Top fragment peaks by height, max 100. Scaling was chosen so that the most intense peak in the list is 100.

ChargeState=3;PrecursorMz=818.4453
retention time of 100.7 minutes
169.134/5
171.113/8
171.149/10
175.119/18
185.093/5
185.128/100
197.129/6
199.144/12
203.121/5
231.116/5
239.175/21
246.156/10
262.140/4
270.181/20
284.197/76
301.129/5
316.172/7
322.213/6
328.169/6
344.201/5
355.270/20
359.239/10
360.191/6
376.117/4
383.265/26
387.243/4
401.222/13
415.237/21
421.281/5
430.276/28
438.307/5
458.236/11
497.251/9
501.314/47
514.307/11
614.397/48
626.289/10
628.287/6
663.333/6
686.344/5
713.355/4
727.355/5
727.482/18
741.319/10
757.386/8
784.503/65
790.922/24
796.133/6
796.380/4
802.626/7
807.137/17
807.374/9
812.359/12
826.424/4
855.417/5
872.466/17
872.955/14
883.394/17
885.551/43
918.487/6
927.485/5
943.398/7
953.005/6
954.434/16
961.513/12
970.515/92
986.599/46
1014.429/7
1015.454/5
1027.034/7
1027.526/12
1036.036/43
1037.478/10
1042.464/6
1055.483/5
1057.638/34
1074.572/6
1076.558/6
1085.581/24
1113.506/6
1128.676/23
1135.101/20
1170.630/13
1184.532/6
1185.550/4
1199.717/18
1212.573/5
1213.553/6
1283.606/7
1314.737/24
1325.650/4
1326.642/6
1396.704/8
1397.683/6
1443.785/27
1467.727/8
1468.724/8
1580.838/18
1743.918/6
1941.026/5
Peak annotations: 175.119 is y1 +R; 246.156 is y2 +A; 359.239 is y3 +L; 430.276 is y4 +A; 501.314 is y5 +A; 614.397 is y6 +L; 727.482 is y7 +L; 784.503 is y8 +G; 885.551 is y9 +T; 986.599 is y10 +T; 1057.638 is y11 +A; 1128.676 is y12 +A; 1199.717 is y13 +A; 1314.737 is y14 +D; 1443.785 is y15 +E; 1580.838 is y16 +H; 790.922 is y16++; 1743.918 is y17 +Y; 970.515 is y19++ +PV; 1036.036 is y20++ +M; 1085.581 is y21++ +V; 1135.101 is y22++ +V; 1170.630 is y23++ +A; 185.128 is b2 +IA; 284.197 is b3 +V; 383.265 is b4 +V; 514.307 is b5 +M; 1325.650 is b12; 663.333 is b12++; 1396.704 is b13 +A; 1467.727 is b14 +A; 961.513 is y19-H2O++; 1027.034 is y20-H2O++; 1027.526 is y20-NH3++; 1076.558 is y21-H2O++; 355.270 is a4; 169.134 is int. PV-CO; 171.113 is int. AV; 171.149 is int. VV-CO; 197.129 is int. PV; 199.144 is int. VV; 203.121 is int. VM-CO; 231.116 is int. VM; 270.181 is int. AVV; 301.129 is int. YH; 328.169 is int. VMP; 360.191 is int. PVY; 401.222 is int. AVVM; 497.251 is int. PVYH; 626.289 is int. PVYHE; 741.319 is int. PVYHED; 1326.642 is b12 isotope; 1468.724 is b14 isotope
Candidate: IAVVMPVYHEDAAATTGLLAALAR
Conf.: 99%
Other possibilities: none in contention
Modified residues: none
Elemental formula: C110H181N29O32S
Monoisotopic mass: 2452.3148 Da
Observed mass: 2452.314 Da
Order taken from the database: P6-V7

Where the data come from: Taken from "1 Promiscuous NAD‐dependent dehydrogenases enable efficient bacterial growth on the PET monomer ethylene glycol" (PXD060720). Sample: Paracoccus denitrificans SD1. Conditions of this sample: material: cells. Proteolytic enzyme: trypsin. Fragment spectra were generated by HCD and measured on Orbitrap Exploris 480.